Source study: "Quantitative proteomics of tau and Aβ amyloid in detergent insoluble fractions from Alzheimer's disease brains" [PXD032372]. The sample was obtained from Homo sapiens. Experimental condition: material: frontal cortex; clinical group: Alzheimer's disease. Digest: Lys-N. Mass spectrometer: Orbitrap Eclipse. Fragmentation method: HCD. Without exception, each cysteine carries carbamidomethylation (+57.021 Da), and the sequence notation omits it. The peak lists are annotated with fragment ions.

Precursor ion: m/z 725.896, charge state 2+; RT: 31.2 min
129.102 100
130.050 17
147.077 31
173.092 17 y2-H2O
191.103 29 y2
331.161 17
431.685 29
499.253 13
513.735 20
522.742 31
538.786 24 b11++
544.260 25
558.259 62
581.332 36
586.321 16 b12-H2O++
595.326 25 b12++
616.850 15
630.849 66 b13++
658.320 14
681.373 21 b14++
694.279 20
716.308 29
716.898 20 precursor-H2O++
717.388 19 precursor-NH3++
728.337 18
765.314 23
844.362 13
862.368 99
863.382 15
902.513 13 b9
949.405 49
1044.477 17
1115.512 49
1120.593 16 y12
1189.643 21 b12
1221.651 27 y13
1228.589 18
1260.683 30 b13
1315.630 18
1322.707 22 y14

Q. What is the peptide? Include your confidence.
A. KTTSASRAVSSLATA [99%]
Likely also present: KSDPYHATSGALSPAKDCGSQ/3 at m/z 726.34, with y1 147.08, b3 331.16, y6 694.28, b6 728.34, y7 765.31, y8 862.37, y9 949.41, b10 1044.48, b11 1115.51, b12 1228.59, b13 1315.63